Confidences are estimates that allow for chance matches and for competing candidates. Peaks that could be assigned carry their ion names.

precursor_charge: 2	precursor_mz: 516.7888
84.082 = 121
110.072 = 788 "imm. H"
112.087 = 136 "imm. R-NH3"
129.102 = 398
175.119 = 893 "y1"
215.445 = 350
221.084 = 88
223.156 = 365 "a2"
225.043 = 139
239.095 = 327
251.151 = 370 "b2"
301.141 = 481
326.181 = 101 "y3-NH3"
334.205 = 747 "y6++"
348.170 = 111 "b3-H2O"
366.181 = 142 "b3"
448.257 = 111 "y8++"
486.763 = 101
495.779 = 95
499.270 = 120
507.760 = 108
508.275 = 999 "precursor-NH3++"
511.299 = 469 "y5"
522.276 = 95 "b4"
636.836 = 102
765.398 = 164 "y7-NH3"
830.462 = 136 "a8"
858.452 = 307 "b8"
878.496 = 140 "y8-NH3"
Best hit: HLDRPAPAR
Confidence in the match: 0.99
Alternatives: none
PTMs: none | Elemental formula: C44H73N17O12 | Calculated mass: 1031.5625 Da | Precursor error: +0.6 ppm | Explained intensity: 71% | Backbone bonds with an ion: 5 of 8 | Order not shown by the fragments: P5-A8

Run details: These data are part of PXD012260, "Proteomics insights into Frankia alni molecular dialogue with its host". The specimen is from Frankia alni ACN14a. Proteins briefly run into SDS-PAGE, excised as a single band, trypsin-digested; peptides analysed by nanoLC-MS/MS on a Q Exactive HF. Experimental condition: strain: ACN14a. The proteins had been digested by trypsin.